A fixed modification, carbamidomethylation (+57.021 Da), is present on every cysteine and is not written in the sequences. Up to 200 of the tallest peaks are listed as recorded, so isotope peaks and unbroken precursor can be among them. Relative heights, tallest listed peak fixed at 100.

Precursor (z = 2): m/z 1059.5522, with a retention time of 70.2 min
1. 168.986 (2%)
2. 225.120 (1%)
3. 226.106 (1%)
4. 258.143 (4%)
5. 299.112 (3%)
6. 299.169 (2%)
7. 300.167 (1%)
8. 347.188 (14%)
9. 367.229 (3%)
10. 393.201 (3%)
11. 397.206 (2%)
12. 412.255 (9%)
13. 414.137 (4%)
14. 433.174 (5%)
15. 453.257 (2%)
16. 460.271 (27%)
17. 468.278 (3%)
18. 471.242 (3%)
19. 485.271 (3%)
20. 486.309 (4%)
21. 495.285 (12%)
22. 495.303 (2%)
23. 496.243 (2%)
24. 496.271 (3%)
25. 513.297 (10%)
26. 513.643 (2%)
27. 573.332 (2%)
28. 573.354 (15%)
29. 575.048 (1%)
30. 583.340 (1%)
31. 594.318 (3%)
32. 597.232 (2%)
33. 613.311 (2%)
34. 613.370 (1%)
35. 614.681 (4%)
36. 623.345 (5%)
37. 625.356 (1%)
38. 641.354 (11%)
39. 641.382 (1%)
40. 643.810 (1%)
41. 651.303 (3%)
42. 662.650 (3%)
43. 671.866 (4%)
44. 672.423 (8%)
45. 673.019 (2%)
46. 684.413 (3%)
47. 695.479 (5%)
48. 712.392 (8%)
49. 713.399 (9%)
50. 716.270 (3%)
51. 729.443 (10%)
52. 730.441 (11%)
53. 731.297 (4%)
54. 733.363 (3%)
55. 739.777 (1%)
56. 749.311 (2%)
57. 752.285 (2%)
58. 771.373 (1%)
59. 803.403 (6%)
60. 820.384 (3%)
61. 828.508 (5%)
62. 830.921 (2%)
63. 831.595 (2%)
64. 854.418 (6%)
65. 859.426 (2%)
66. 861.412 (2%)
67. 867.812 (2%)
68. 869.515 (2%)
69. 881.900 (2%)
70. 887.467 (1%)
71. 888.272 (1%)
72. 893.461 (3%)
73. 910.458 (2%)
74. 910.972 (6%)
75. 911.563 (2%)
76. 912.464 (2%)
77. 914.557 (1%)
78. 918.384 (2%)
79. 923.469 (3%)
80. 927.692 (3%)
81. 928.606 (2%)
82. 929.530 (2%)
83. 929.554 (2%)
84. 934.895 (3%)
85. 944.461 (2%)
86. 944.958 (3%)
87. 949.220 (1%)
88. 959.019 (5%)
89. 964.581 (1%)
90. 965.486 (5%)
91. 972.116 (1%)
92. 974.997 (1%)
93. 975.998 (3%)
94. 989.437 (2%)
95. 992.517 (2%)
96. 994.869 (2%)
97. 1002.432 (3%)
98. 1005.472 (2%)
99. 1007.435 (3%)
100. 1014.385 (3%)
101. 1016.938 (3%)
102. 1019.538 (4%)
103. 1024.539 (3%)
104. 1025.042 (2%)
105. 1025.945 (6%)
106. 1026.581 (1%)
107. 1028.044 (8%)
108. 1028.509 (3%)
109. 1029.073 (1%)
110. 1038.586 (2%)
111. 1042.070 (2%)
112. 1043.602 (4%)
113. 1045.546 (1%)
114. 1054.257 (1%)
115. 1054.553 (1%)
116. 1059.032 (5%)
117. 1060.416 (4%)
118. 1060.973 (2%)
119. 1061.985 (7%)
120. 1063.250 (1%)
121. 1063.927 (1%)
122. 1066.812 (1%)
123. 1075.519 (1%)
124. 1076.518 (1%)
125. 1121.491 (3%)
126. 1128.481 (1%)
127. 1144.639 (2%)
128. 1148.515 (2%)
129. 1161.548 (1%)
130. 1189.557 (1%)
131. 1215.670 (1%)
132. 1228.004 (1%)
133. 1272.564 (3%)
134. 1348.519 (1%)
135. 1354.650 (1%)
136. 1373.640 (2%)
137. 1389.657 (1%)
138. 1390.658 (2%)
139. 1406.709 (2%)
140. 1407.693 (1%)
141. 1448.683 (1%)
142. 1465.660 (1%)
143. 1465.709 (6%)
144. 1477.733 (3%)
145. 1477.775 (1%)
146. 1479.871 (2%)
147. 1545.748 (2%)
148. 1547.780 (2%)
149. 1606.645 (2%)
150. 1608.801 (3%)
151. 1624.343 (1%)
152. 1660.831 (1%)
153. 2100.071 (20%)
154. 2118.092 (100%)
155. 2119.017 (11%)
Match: AVQLTQAM[Oxidation]DTNTVGVLLAEK (confident, 99%)
Elemental formula: C90H156N24O32S
Calculated monoisotopic mass: 2117.1038 Da
Precursor error: -6.6 ppm
Cleavages seen: 15 of 19
Observed mass: 2117.090 Da
Stretches of unproven order: A1-Q3, A18-K20
Peak annotations: 347.188: y3, 460.271: y4, 573.354: y5, 672.423: y6, 729.443: y7, 828.508: y8, 929.554: y9, 1043.602: y10, 1144.639: y11, 1406.709: y13, 1477.733: y14, 803.403: y15^2, 910.458: y17^2, 299.169: b3, 412.255: b4, 513.297: b5, 641.354: b6, 712.392: b7, 859.426: b8, 1389.657: b13, 1545.748: b15, 258.143: y2-H2O, 1026.581: y10-NH3, 965.486: y18-H2O^2, 495.285: b5-H2O, 496.271: b5-NH3, 623.345: b6-H2O, 1272.564: b12-H2O, 2118.092: parent

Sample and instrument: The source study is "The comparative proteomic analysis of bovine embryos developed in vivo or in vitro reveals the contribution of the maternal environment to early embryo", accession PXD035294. The specimen is from Bos taurus. Conditions of this sample: material: pool of 4 embryos; time: 4-6 cell stage. Digestion was done with trypsin. Which instrument? timsTOF.